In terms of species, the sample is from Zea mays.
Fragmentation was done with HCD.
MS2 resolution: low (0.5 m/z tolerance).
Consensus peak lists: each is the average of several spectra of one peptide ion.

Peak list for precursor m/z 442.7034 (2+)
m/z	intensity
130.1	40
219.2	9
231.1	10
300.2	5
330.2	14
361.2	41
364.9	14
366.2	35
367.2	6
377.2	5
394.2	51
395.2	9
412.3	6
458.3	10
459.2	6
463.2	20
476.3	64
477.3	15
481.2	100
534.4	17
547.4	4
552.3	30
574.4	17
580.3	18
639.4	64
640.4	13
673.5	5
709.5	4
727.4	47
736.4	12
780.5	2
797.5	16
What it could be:
1) SASYDDVK (98%)
PTMs: none
Explained intensity: 38%
Cleavages seen: 4 of 7
Peak assignments:
130.1	40	y1-17
219.2	9	none
231.1	10	none
300.2	5	none
330.2	14	none
361.2	41	y3
364.9	14	none
366.2	35	none
367.2	6	none
377.2	5	none
394.2	51	none
395.2	9	none
412.3	6	none
458.3	10	y4-18
459.2	6	none
463.2	20	none
476.3	64	y4
477.3	15	y4 13C
481.2	100	none
534.4	17	none
547.4	4	none
552.3	30	none
574.4	17	none
580.3	18	none
639.4	64	y5
640.4	13	y5 13C
673.5	5	none
709.5	4	y6-17
727.4	47	none
736.4	12	none
780.5	2	y7-17
797.5	16	y7